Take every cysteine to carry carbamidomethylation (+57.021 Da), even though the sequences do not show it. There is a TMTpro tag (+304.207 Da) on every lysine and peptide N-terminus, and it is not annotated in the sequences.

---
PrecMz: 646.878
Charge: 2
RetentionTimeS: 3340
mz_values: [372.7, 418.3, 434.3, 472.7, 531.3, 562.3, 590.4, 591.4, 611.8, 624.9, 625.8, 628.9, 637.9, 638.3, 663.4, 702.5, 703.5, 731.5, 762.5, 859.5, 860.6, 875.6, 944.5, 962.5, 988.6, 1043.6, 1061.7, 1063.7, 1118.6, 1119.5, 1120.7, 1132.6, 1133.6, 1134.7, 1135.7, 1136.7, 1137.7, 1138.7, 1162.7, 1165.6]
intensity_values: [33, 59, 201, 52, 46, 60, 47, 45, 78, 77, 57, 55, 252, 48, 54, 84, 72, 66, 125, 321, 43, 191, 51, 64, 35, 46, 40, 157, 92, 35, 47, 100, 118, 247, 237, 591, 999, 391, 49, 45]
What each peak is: [(418.3, "y4"), (434.3, "b1"), (531.3, "y5"), (562.3, "b3"), (637.9, "p-H2O²⁺"), (663.4, "b4"), (731.5, "y7"), (762.5, "b5"), (859.5, "y9"), (860.6, "y9+i"), (875.6, "b6"), (944.5, "b7-H2O"), (962.5, "b7"), (1043.6, "b8-H2O"), (1061.7, "b8"), (1118.6, "b9"), (1119.5, "b9+i")]
Ranking:
1) EGATVISVGR - 99%
Formula: C49[13C]7H98N14[15N]2O18; Matched intensity: 32%; Cleavages seen: 8 of 9; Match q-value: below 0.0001; Protein: 3-oxoacyl-[acyl-carrier protein] reductase (KY5_7981c, A0A291QMR7); Residues: 31-40; Protein's organism: Streptomyces formicae; Precursor neutral mass: 1291.741 Da

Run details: Organism(s): Streptomyces formicae. Recorded for this sample: material: whole-cell biomass; medium: SFM agar; time: 5 days growth. The sample was digested using trypsin. MS/MS on Orbitrap Eclipse, fragmentation by CID. Fragments were measured at unit resolution, so match them within 0.5 m/z.